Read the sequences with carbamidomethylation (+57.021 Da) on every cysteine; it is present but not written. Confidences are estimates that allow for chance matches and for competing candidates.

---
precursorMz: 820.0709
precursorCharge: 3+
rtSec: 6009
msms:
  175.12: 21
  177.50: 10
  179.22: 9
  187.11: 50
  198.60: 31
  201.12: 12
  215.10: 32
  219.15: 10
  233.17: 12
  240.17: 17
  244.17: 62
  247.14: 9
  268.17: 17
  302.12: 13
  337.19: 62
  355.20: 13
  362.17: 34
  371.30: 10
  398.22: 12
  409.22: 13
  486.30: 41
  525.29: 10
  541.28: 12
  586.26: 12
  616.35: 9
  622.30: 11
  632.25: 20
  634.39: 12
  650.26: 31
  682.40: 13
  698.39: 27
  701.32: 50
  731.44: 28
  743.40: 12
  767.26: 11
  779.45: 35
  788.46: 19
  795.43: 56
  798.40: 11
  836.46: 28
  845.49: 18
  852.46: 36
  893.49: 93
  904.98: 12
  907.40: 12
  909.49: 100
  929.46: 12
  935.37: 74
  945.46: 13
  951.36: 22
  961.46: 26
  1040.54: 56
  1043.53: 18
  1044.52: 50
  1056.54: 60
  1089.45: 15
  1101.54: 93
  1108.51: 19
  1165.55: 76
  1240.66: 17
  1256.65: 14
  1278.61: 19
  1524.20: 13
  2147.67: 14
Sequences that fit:
1. MSGGM[Oxidation]GLPGMPGISLFGGPPPM[Oxidation]LPK	55%
2. M[Oxidation]SGGMGLPGMPGISLFGGPPPM[Oxidation]LPK	35%
Too few site-determining ions to place the modification firmly.
Precursor neutral mass: 2457.191 Da
Identified fragments, taking the likeliest candidate:
244.17  y2+
268.17  int(GLP)
355.20  int(PGIS)
398.22  y7++
586.26  b7-CH4SO+
632.25  b7-H2O+
634.39  y6-CH4SO+
650.26  b7+
698.39  y6+
731.44  y7-CH4SO+
788.46  y8-CH4SO+
795.43  y7+
845.49  y9-CH4SO+
852.46  y8+
904.98  y18++
909.49  y9+
935.37  b10+
1056.54  y10+
1089.45  b12+
1256.65  y12+

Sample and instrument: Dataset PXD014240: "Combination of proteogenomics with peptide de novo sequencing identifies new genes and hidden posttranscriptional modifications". The sample was taken from Sordaria macrospora. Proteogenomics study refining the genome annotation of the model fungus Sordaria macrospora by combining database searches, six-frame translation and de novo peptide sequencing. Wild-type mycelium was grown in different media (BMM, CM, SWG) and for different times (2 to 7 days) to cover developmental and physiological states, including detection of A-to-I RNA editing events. Recorded for this sample: strain: R19027 (wild type); genotype: wild type; genome: PRJNA391581; material: mycelium; time: 7 days; medium: BMM liquid medium; method: trypsin digestion, pH 8. The protein sample was treated with trypsin for digestion.